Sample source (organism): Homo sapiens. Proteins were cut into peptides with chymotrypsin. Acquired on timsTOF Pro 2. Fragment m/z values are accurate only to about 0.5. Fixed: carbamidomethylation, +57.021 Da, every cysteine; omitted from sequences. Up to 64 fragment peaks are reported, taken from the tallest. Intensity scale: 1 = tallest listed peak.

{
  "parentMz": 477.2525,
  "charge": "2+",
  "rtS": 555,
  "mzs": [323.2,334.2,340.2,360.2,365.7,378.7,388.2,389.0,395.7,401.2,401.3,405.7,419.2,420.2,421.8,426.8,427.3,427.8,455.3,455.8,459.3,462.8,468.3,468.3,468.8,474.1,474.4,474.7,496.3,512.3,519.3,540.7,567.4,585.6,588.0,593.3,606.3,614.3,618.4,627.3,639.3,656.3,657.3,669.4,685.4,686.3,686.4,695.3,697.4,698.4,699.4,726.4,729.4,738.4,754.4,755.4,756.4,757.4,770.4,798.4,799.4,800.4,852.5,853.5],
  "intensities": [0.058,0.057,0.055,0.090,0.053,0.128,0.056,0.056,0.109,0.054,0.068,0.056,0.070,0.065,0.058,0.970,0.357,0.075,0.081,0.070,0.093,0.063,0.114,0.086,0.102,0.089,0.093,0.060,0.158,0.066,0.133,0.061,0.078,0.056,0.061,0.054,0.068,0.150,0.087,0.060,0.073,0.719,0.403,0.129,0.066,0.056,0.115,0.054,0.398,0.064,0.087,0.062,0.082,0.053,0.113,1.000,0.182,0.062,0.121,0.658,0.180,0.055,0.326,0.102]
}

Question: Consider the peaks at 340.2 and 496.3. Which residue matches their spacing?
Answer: The step is 156.1; arginine (R) has residue mass 156.1 and matches it.

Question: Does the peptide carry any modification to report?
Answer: No.

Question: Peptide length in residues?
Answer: 8 residues in total.

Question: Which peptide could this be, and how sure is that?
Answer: TPVCRALH (prob. 99%)

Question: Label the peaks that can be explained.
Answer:
340.2,y3
496.3,y4
656.3,y5
755.4,y6
852.5,y7
426.8,y7^2
614.3,b5
685.4,b6
798.4,b7
639.3,y5-NH3
738.4,y6-NH3
770.4,a7
468.3,prec-H2O^2
657.3,y5+i
756.4,y6+i
799.4,b7+i
853.5,y7+i